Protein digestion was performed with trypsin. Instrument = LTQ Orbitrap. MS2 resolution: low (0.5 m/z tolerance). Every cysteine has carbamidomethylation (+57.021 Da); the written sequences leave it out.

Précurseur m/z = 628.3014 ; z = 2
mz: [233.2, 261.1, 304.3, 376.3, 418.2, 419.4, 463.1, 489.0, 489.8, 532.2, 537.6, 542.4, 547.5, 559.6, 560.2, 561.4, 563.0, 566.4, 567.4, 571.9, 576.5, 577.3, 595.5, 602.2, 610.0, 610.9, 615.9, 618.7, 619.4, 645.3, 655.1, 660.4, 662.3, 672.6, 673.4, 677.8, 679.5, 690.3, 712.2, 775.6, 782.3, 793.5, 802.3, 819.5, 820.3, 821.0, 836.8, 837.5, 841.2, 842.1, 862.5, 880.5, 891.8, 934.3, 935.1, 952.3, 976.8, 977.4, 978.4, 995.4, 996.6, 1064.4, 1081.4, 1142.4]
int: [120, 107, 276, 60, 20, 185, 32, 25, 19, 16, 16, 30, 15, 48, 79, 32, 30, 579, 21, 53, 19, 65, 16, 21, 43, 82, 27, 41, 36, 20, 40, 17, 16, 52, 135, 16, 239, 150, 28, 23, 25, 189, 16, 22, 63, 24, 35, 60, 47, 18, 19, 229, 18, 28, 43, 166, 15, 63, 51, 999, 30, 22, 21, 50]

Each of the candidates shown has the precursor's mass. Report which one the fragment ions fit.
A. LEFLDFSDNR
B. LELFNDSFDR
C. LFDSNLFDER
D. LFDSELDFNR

C, namely LFDSNLFDER.

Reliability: 99%
What each peak is: 233.2 -> a_2, 261.1 -> b_2, 304.3 -> y_2, 376.3 -> b_3, 419.4 -> y_3, 560.2 -> b_5-NH3, 561.4 -> b_5-NH3 M+1, 566.4 -> y_4, 567.4 -> y_4 M+1, 571.9 -> y_9 2+, 577.3 -> b_5, 619.4 -> parent-H2O 2+, 673.4 -> b_6-NH3, 679.5 -> y_5, 690.3 -> b_6, 775.6 -> y_6-H2O, 793.5 -> y_6, 819.5 -> b_7-H2O, 837.5 -> b_7, 880.5 -> y_7, 952.3 -> b_8, 977.4 -> y_8-H2O, 995.4 -> y_8, 996.6 -> y_8 M+1, 1064.4 -> b_9-NH3, 1081.4 -> b_9